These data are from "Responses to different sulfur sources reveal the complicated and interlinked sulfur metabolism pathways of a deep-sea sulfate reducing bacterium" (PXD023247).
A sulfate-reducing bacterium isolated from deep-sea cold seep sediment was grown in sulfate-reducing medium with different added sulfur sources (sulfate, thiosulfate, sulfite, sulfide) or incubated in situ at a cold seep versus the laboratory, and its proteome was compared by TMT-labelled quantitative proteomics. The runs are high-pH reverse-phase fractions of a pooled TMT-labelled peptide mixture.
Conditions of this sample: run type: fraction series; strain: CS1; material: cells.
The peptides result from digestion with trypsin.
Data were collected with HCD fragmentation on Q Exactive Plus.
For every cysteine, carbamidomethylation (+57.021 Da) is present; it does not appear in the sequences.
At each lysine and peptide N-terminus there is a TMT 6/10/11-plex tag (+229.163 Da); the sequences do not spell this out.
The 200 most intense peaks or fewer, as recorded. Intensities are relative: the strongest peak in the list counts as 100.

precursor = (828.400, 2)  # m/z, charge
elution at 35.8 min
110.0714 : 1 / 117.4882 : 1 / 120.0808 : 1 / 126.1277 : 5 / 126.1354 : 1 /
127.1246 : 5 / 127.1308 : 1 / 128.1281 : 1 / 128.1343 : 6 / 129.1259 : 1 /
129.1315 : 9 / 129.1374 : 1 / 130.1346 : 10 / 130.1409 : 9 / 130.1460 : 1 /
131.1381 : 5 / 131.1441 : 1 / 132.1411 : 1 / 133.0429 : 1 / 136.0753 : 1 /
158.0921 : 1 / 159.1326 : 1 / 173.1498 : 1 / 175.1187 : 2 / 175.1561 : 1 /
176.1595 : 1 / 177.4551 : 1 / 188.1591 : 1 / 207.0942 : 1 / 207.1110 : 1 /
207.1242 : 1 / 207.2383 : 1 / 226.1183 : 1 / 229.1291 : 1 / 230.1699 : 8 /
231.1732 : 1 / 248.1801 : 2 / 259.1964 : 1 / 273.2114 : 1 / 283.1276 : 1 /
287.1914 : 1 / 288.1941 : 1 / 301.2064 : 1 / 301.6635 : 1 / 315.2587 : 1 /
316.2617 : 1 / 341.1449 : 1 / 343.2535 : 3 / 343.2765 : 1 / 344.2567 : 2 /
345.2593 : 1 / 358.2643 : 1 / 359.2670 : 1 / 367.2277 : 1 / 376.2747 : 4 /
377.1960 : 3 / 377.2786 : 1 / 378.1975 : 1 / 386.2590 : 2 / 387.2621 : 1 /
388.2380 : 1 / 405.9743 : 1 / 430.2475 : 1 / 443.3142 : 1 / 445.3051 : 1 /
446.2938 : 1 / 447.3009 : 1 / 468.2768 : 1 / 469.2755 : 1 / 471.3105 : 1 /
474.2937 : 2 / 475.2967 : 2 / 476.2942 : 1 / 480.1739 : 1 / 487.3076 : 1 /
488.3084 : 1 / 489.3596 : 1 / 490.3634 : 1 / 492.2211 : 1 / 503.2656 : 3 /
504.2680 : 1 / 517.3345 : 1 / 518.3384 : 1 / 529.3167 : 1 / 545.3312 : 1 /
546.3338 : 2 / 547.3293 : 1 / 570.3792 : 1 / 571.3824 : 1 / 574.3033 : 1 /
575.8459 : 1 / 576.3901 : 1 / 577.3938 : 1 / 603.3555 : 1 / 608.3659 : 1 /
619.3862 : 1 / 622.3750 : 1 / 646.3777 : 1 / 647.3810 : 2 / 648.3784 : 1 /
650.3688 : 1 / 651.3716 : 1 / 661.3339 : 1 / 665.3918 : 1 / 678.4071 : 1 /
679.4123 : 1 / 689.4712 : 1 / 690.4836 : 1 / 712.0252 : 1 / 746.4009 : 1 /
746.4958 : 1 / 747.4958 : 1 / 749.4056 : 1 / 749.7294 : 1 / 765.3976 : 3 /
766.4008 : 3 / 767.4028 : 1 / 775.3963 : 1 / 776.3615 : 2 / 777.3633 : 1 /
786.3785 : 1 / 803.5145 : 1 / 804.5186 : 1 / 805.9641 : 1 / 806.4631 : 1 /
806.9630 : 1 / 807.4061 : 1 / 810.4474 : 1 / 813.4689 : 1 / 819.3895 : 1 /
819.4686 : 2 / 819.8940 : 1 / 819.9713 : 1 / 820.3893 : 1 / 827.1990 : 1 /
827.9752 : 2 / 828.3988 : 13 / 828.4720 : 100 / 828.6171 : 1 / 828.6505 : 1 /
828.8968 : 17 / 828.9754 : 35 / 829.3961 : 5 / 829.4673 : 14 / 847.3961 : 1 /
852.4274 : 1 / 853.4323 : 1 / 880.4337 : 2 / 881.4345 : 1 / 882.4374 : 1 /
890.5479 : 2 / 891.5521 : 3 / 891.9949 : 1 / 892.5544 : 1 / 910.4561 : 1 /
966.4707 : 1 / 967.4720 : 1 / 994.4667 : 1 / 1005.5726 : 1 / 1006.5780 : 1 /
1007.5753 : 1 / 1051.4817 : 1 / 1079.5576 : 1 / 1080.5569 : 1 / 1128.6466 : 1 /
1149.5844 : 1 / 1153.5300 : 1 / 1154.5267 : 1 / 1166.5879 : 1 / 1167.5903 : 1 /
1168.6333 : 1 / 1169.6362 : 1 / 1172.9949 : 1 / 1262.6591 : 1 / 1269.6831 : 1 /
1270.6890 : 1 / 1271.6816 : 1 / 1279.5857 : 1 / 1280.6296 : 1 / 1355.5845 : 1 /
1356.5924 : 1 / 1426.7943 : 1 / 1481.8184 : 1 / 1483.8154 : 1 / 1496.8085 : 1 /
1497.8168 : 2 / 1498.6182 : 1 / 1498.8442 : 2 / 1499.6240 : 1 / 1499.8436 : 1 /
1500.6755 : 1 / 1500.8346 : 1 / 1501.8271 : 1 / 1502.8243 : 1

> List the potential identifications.
ASDASDAFGLDMAR
Probability: 0.99
Next best: none in contention

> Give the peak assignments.
175.1187 = y1; 377.1960 = y3; 492.2211 = y4; 880.4337 = y8; 1153.5300 = y11; 1355.5845 = y13; 301.2064 = b1; 388.2380 = b2; 503.2656 = b3; 574.3033 = b4; 661.3339 = b5; 776.3615 = b6; 847.3961 = b7; 994.4667 = b8; 1051.4817 = b9; 158.0921 = y1-NH3; 229.1291 = y2-NH3; 273.2114 = a1; 966.4707 = a8; 819.3895 = prec-H2O 2+; 828.3988 = prec 2+; 120.0808 = F immonium; 230.1699 = tag ion; 126.1277 = reporter ion; 126.1354 = reporter ion; 127.1246 = reporter ion; 127.1308 = reporter ion; 128.1281 = reporter ion; 128.1343 = reporter ion; 129.1259 = reporter ion; 129.1315 = reporter ion; 129.1374 = reporter ion; 130.1346 = reporter ion; 130.1409 = reporter ion; 130.1460 = reporter ion; 131.1381 = reporter ion; 131.1441 = reporter ion; 132.1411 = reporter ion isotope; 231.1732 = tag ion isotope; 378.1975 = y3 isotope; 504.2680 = b3 isotope; 777.3633 = b6 isotope; 819.8940 = prec-H2O 2+ isotope; 820.3893 = prec-H2O 2+ 2nd isotope; 881.4345 = y8 isotope; 882.4374 = y8 2nd isotope; 967.4720 = a8 isotope; 1154.5267 = y11 isotope; 1356.5924 = y13 isotope